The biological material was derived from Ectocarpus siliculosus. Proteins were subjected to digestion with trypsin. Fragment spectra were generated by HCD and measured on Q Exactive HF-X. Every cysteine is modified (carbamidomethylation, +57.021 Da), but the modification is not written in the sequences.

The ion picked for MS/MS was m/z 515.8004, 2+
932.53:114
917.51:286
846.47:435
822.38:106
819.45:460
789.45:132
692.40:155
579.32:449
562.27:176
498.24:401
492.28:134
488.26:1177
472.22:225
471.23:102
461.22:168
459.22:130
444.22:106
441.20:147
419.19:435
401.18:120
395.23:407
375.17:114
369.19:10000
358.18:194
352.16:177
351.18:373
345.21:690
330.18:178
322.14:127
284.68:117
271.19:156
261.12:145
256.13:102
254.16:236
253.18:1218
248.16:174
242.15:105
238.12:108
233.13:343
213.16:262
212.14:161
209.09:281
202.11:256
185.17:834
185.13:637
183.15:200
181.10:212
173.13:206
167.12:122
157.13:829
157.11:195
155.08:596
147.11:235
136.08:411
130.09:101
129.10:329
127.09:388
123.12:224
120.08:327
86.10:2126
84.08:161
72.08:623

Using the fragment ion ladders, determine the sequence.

Precursor neutral mass is 1029.586 Da (m/z 515.8004, charge state 2+).

y-ion ladder, read starting at the C-terminus, from H2O plus a proton (19.018):
y1 147.11: +128.09 = K
y2 248.16: +101.05 = T
y3 345.21: +97.05 = P
y4 492.28: +147.07 = F
y5 579.32: +87.04 = S
y6 692.40: +113.08 = L/I
y7 789.45: +97.05 = P
y8 846.47: +57.02 = G
y9 917.51: +71.04 = A
Mass difference, last y ion to MH+: 113.08 = L/I

Start at 1.007 (a proton) and follow the b series from the N-terminus:
b2 185.13: +184.12 = perhaps A + L/I (order unknown)
b3 242.15: +57.02 = G

IAGPISFPTK matches; calculated mass 1029.586 Da. Telling L from I takes more than these masses.

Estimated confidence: confident, 99%
What each peak is:
84.08: immonium K-NH3
86.10: immonium L/I
120.08: immonium F
129.10: y1-H2O
130.09: y1-NH3
147.11: y1
157.13: a2
167.12: b2-H2O
185.13: b2
242.15: b3
248.16: y2
345.21: y3
395.23: y7(2+)
492.28: y4
579.32: y5
692.40: y6
789.45: y7
846.47: y8
917.51: y9